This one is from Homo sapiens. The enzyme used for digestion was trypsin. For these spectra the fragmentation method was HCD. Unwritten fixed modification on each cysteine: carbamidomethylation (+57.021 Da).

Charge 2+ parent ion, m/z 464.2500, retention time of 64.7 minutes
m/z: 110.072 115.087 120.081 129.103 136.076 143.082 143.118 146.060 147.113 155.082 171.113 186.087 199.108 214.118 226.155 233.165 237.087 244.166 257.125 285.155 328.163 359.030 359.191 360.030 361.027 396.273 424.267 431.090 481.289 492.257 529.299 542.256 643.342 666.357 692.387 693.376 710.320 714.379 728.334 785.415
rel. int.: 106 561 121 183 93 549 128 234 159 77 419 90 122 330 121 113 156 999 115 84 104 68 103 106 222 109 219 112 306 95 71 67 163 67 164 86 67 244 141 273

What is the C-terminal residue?
K, that is, lysine.

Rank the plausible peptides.
- [Carbamyl]-VAANAVDPK (99%)

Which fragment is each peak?
| m/z | ion |
|---|---|
| 147.11 | y1 +K |
| 244.17 | y2 +P |
| 359.19 | y3 +D |
| 529.30 | y5 +AV |
| 643.34 | y6 +N |
| 714.38 | y7 +A |
| 785.42 | y8 +A |
| 143.08 | b1 +[Carbamyl]-V |
| 214.12 | b2 +A |
| 285.16 | b3 +A |
| 129.10 | y1-18 |
| 226.16 | y2-18 |
| 115.09 | a1 |
| 143.12 | internal-AV-28 |
| 171.11 | internal-AV |
| 186.09 | internal-AN |
| 257.13 | internal-AAN |
| 328.16 | internal-AANA |